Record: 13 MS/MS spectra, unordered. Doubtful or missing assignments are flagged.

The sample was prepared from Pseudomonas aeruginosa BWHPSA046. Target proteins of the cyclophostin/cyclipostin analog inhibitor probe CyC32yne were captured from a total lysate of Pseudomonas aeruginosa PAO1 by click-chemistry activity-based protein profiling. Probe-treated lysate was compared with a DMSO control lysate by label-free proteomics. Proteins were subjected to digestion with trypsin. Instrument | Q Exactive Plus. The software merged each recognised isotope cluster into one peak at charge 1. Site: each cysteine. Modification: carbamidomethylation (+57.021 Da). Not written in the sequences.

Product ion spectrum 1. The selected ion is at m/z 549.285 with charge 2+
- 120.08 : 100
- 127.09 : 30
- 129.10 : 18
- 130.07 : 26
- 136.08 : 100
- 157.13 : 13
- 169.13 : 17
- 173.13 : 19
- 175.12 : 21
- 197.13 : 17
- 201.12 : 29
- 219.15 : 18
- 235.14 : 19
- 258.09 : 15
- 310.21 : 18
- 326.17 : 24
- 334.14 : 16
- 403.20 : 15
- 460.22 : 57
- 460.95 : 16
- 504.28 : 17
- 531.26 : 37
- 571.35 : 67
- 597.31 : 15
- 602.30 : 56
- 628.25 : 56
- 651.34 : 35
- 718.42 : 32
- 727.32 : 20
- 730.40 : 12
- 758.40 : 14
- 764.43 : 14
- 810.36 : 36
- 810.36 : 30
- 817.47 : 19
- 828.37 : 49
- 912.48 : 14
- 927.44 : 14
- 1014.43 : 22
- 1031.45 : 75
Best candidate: FGELFIESR - 0.99
Theoretical neutral mass: 1096.5553 Da; Explained intensity: 19%; Precursor neutral mass: 1096.555 Da
What each peak is:
Imm-F: 120.08
y1: 175.12
y5^2: 326.17
b3: 334.14
y4: 504.28
y5: 651.34
y6: 764.43

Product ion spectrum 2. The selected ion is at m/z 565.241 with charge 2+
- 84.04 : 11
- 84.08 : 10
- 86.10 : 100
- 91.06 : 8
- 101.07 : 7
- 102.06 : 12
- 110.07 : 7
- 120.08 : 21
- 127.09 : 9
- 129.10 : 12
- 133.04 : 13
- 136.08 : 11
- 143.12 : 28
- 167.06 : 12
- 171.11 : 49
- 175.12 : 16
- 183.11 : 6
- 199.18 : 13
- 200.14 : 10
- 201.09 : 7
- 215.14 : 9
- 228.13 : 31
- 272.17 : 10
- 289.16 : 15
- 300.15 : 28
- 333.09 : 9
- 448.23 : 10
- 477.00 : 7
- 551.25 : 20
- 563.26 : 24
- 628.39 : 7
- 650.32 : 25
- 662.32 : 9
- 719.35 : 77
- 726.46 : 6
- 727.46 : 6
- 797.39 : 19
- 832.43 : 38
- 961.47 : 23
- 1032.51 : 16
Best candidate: GDCFVFDNR - 0.99
Theoretical neutral mass: 1128.4658 Da; Explained intensity: 18%; Organism: Pseudomonas aeruginosa; Precursor neutral mass: 1128.467 Da
What each peak is:
Imm-F: 120.08
Imm-C(cam): 133.04
y1: 175.12
y2: 289.16
b3: 333.09
y4: 551.25
y5: 650.32
y6: 797.39

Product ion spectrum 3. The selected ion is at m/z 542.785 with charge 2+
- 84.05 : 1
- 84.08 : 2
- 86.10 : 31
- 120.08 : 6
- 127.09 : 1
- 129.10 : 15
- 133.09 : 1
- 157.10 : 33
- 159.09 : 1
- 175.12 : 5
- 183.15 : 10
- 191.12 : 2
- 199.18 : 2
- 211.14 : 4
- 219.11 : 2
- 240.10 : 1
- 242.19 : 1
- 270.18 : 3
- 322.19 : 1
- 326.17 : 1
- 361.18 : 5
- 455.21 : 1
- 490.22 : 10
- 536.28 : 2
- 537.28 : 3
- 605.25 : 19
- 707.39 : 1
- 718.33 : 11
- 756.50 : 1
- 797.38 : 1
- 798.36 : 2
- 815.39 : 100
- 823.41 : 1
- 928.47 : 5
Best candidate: GVLDLPEADR - 0.99
Theoretical neutral mass: 1083.5560 Da; Explained intensity: 80%; Precursor neutral mass: 1083.555 Da
What each peak is:
Imm-E-H2O: 84.05
Imm-L/I: 86.10
a2: 129.10
b2: 157.10
y1: 175.12
int LP-CO: 183.15
int LP: 211.14
a3: 242.19
b3: 270.18
int DLP: 326.17
y3: 361.18
int DLPE: 455.21
y4: 490.22
y7-H2O: 797.38
y7-NH3: 798.36
y7: 815.39
y8: 928.47

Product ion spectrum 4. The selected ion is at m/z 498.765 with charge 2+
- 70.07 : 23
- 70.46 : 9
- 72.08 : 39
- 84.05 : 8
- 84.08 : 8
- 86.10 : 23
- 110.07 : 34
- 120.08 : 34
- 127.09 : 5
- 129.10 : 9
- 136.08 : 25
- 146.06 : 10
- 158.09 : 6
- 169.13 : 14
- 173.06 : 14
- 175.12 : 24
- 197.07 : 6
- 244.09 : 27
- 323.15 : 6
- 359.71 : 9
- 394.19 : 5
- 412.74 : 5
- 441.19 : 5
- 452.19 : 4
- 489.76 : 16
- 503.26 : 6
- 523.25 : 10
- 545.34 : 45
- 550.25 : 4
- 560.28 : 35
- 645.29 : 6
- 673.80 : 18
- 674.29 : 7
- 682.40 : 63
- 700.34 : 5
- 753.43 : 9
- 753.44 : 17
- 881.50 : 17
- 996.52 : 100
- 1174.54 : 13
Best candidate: DGAAHGLTVR - 0.99
Theoretical neutral mass: 995.5148 Da; Explained intensity: 60%; Precursor neutral mass: 995.515 Da
What each peak is:
Imm-V: 72.08
Imm-L/I: 86.10
Imm-H: 110.07
y1-NH3: 158.09
b2: 173.06
y1: 175.12
b3: 244.09
y8^2: 412.74
b5: 452.19
precursor-H2O^2: 489.76
y5: 545.34
y6: 682.40
y7: 753.44
y9: 881.50
precursor: 996.52

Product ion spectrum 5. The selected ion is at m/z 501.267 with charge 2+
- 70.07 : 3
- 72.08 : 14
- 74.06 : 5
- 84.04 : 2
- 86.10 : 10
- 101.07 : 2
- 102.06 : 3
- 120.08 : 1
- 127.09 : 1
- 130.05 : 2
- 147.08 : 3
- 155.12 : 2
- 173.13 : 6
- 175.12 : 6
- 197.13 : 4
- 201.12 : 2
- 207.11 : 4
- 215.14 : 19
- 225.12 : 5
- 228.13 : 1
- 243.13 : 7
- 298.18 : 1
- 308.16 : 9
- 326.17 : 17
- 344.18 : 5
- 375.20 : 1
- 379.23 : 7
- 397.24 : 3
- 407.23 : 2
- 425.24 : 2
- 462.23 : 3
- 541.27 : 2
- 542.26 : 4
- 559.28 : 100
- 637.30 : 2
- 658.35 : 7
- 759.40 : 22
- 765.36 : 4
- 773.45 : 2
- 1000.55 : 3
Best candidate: ELTVPSAER - 0.99
Theoretical neutral mass: 1000.5189 Da; Explained intensity: 84%; Organism: Pseudomonas aeruginosa; Precursor neutral mass: 1000.519 Da
What each peak is:
Imm-P: 70.07
Imm-V: 72.08
Imm-T: 74.06
Imm-E-H2O: 84.04
Imm-L/I: 86.10
a1: 102.06
int TV-CO: 173.13
y1: 175.12
int VP: 197.13
int TV: 201.12
a2: 215.14
b2-H2O: 225.12
b2: 243.13
int TVP: 298.18
b3-H2O: 326.17
b3: 344.18
y3: 375.20
b4-H2O: 425.24
y4: 462.23
y5-H2O: 541.27
y5-NH3: 542.26
y5: 559.28
y6: 658.35
y7: 759.40

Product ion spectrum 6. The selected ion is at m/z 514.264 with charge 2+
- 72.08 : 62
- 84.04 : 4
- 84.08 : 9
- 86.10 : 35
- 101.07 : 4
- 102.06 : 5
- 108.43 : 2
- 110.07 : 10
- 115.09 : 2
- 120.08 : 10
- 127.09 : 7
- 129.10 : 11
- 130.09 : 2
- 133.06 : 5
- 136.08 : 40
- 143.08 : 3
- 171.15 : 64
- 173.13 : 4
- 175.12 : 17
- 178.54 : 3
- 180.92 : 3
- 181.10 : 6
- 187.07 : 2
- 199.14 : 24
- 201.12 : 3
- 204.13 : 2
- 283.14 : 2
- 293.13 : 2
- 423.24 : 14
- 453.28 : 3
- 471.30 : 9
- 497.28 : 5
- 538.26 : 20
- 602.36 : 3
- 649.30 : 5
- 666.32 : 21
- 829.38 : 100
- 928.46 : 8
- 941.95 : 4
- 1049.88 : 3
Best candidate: VVYQDFTR - 0.99
Theoretical neutral mass: 1026.5134 Da; Explained intensity: 72%; Organism: Pseudomonas aeruginosa; Precursor neutral mass: 1026.513 Da
What each peak is:
Imm-V: 72.08
Imm-Q-NH3: 84.04
Imm-Q: 101.07
Imm-F: 120.08
Imm-Y: 136.08
a2: 171.15
y1: 175.12
b2: 199.14
y3: 423.24
y4: 538.26
y5: 666.32
y6: 829.38
y7: 928.46

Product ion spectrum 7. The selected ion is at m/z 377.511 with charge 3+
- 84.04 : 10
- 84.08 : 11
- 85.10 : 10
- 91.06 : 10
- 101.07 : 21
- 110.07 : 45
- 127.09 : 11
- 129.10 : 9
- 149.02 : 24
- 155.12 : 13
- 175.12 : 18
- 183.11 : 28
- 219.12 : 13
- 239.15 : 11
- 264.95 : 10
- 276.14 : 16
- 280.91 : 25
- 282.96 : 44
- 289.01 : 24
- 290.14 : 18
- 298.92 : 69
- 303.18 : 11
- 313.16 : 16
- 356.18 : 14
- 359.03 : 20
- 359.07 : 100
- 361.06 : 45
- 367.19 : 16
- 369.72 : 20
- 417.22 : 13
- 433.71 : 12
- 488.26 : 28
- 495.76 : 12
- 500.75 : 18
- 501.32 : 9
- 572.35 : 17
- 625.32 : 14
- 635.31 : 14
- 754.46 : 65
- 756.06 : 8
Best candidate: MVQM(+15.99)HANQR - 0.65; else M(+15.99)VQMHANQR - 0.30
Too few site-determining ions to place the modification firmly.
Precursor neutral mass: 1129.511 Da
What each peak is, assuming the first:
Imm-Q-NH3: 84.04
Imm-Q: 101.07
Imm-H: 110.07
y1: 175.12
y2: 303.18
y5^2: 313.16
precursor-CH4SO^3: 356.18
y3: 417.22
y4: 488.26
y5: 625.32

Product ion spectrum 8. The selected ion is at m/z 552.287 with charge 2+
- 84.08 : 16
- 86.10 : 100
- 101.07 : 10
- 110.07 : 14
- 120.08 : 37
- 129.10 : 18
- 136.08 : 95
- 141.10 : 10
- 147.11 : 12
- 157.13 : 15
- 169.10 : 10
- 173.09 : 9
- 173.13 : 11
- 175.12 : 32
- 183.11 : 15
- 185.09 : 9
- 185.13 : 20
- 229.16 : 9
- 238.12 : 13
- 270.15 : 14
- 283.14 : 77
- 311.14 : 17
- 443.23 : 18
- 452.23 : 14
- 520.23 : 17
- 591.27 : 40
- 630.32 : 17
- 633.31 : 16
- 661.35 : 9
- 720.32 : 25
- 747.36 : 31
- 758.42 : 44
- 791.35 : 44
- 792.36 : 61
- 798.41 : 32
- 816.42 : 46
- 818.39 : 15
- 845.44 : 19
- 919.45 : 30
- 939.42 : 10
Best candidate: IATANLNACR - 0.99
Theoretical neutral mass: 1102.5553 Da; Explained intensity: 26%; Precursor neutral mass: 1102.559 Da
What each peak is:
Imm-L/I: 86.10
a2: 157.13
y1: 175.12
b2: 185.13
y4: 520.23
y5: 633.31
y6: 747.36
y7: 818.39
y8: 919.45

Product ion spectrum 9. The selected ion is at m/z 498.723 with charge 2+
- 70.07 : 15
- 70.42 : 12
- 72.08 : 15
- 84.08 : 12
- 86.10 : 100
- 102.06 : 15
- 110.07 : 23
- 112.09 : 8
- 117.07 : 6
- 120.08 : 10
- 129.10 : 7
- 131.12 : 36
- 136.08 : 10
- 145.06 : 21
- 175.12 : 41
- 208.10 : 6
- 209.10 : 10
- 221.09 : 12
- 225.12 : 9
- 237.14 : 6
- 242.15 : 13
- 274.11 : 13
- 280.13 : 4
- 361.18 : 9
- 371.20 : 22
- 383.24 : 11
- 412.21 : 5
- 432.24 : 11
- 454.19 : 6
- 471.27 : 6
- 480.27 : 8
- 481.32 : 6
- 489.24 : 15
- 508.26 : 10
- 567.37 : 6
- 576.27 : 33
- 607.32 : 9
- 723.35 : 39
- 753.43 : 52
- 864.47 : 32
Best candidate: SGEFSQADR - 0.99
Theoretical neutral mass: 995.4308 Da; Explained intensity: 31%; Precursor neutral mass: 995.431 Da
What each peak is:
Imm-E: 102.06
Imm-R-NH3: 112.09
a2: 117.07
Imm-F: 120.08
b2: 145.06
y1: 175.12
b3: 274.11
y5-NH3^2: 280.13
y3: 361.18
y4: 489.24
y5: 576.27
y6: 723.35

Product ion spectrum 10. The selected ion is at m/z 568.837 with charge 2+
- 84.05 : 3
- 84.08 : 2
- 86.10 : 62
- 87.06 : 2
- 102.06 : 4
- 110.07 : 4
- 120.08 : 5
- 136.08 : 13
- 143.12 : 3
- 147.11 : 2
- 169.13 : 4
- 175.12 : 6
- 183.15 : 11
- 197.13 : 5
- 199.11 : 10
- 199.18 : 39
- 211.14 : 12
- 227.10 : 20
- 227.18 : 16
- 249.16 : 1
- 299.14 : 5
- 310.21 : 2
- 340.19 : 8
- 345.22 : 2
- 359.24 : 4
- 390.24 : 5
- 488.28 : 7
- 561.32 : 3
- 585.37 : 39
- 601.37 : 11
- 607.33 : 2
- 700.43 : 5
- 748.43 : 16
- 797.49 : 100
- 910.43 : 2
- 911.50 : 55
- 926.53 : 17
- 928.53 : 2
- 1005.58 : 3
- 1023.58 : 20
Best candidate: LPEPVIEALR - 0.99
Theoretical neutral mass: 1135.6601 Da; Explained intensity: 60%; Precursor neutral mass: 1135.659 Da
What each peak is:
Imm-E-H2O: 84.05
Imm-L/I: 86.10
Imm-E: 102.06
int PV-CO: 169.13
y1: 175.12
a2: 183.15
int PV: 197.13
int PE-CO: 199.11
b2: 211.14
int PE: 227.10
int PVI: 310.21
b3: 340.19
y3: 359.24
y7-H2O^2: 390.24
y4: 488.28
y5: 601.37
y6: 700.43
y7: 797.49
y8: 926.53
y9-H2O: 1005.58
y9: 1023.58

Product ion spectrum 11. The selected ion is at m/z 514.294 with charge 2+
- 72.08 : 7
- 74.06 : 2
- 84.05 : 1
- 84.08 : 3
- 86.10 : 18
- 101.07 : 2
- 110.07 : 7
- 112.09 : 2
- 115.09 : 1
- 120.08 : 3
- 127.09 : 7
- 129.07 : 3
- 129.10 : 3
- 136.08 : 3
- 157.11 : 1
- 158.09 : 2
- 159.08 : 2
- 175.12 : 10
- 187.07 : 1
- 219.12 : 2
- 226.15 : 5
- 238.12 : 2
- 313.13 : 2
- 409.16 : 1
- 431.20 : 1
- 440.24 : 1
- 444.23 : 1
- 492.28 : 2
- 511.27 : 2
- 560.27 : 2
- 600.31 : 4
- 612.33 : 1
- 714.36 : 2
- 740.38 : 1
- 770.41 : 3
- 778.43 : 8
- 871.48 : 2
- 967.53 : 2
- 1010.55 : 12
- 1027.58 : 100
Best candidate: RWTPAQLR - 0.98
Theoretical neutral mass: 1026.5723 Da; Explained intensity: 62%; Precursor neutral mass: 1026.573 Da
What each peak is:
Imm-T: 74.06
Imm-Q-NH3: 84.05
Imm-L/I: 86.10
Imm-Q: 101.07
Imm-R-NH3: 112.09
y1-H2O: 157.11
y1-NH3: 158.09
y1: 175.12
b3: 444.23
b5: 612.33
b6: 740.38
y7: 871.48
precursor: 1027.58

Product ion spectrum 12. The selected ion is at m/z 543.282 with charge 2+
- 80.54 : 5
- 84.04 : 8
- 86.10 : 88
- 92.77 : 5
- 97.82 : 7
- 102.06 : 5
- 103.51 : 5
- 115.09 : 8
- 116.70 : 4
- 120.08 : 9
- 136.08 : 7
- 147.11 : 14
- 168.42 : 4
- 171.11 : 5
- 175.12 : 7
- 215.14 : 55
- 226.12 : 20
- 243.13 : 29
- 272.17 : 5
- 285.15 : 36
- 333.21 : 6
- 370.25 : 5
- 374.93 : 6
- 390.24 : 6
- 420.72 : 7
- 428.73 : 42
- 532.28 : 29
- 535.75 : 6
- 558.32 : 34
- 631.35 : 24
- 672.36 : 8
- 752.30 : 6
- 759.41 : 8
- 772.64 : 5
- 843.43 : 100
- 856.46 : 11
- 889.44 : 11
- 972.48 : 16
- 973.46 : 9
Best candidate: LEGNNPAGSVK - 0.99
Theoretical neutral mass: 1084.5513 Da; Explained intensity: 58%; Organism: Pseudomonas aeruginosa; Precursor neutral mass: 1084.549 Da
What each peak is:
Imm-E-H2O: 84.04
Imm-L/I: 86.10
Imm-E: 102.06
y1: 147.11
a2: 215.14
int PAG: 226.12
b2: 243.13
y3: 333.21
y4: 390.24
y6: 558.32
y7: 672.36
y9: 843.43
y10: 972.48

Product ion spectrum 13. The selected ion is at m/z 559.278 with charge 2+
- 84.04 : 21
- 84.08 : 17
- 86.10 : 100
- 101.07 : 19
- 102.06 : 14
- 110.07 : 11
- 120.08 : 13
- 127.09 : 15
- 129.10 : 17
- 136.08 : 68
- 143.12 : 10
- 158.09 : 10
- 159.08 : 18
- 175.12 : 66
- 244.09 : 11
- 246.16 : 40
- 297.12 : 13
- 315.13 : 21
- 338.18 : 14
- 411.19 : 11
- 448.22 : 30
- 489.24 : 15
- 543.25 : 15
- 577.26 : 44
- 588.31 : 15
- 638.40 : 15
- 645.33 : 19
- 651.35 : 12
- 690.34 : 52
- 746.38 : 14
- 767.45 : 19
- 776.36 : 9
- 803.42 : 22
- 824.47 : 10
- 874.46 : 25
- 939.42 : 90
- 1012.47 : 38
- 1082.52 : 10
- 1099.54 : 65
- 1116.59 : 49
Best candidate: QDALLEGTDR - 0.99
Theoretical neutral mass: 1116.5411 Da; Explained intensity: 43%; Organism: Pseudomonas aeruginosa; Precursor neutral mass: 1116.541 Da
What each peak is:
Imm-E-H2O: 84.04
Imm-L/I: 86.10
a1: 101.07
Imm-E: 102.06
y1-NH3: 158.09
y1: 175.12
b2: 244.09
b3-H2O: 297.12
b3: 315.13
b4-NH3: 411.19
y4: 448.22
y5: 577.26
y6: 690.34
y7: 803.42
y8: 874.46